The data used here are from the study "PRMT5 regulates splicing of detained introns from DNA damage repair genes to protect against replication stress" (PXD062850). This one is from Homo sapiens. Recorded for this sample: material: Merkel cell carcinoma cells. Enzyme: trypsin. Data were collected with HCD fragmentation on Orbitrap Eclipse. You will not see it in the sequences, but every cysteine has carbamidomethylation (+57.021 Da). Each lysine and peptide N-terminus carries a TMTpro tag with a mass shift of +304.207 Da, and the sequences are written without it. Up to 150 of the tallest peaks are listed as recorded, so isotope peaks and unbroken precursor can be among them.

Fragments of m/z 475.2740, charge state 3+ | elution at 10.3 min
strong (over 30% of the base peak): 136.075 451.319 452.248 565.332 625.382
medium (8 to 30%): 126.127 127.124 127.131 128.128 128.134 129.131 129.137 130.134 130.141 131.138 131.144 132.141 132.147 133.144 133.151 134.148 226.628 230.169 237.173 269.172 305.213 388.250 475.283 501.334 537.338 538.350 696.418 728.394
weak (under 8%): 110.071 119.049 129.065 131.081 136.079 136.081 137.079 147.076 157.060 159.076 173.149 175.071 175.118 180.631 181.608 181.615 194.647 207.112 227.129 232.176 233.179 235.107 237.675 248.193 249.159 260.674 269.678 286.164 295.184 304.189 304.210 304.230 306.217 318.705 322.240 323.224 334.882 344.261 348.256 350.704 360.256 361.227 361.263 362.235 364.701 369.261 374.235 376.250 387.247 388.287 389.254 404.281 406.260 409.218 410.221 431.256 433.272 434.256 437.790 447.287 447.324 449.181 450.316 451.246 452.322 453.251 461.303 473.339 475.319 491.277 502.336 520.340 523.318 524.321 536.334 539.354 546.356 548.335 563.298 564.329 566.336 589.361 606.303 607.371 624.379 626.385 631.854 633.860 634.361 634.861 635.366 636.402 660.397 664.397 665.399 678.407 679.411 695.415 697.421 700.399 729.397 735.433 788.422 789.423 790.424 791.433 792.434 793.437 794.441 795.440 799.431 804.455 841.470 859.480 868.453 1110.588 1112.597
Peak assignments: 126.127 = tag reporter, 127.124 = tag reporter, 127.131 = tag reporter, 128.128 = tag reporter, 128.134 = tag reporter, 129.131 = tag reporter, 129.137 = tag reporter, 130.134 = tag reporter, 130.141 = tag reporter, 131.081 = int AS-CO, 131.138 = tag reporter, 131.144 = tag reporter, 132.141 = tag reporter, 132.147 = tag reporter, 133.144 = tag reporter, 133.151 = tag reporter, 134.148 = tag reporter, 136.075 = Imm-Y, 137.079 = Imm-Y 13C, 147.076 = int SS-CO, 157.060 = int SS-H2O, 159.076 = int AS, 175.071 = int SS, 207.112 = int YA-CO, 235.107 = int YA, 260.674 = y2-H2O²⁺, 269.678 = y2²⁺, 304.189 = y3-H2O²⁺, 305.213 = cleaved tag, 306.217 = cleaved tag 13C, 451.319 = y1, 452.248 = b1, 452.322 = y1 13C, 453.251 = b1 13C, 501.334 = b2-CH4SO, 502.336 = b2-CH4SO 13C, 520.340 = y2-H2O, 537.338 = a2, 538.350 = y2, 539.354 = y2 13C, 565.332 = b2, 566.336 = b2 13C, 607.371 = y3-H2O, 625.382 = y3, 626.385 = y3 13C, 664.397 = b3-CH4SO, 665.399 = b3-CH4SO 13C, 678.407 = y4-H2O, 679.411 = y4-H2O 13C, 696.418 = y4, 697.421 = y4 13C, 700.399 = a3, 728.394 = b3, 729.397 = b3 13C, 735.433 = b4-CH4SO, 799.431 = b4, 841.470 = y5-H2O, 859.480 = y5, 868.453 = b5-H2O
Candidates, best first: {"M(ox)IYASSK": "very high"}
Modified residues: oxidation on M1; Formula: C51[13C]14H108N10[15N]4O18S; Calculated mass: 1422.8038 Da; Intensity explained: 75%; Observed mass: 1422.800 Da; Order taken from the database: none